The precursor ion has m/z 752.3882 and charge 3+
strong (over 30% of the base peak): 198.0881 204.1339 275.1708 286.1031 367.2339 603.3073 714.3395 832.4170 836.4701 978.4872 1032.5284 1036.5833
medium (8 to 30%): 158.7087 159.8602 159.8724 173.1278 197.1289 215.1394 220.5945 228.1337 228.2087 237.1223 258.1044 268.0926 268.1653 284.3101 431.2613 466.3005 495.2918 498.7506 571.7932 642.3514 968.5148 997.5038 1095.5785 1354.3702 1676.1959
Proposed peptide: unknown

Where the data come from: Sample species: Homo sapiens. Experimental condition: material: cerebrospinal fluid. Protein digestion was performed with trypsin. Analysis was carried out on Q Exactive. These are deconvoluted peaks, so an ion of higher charge, the precursor included, can appear at its 1+ m/z.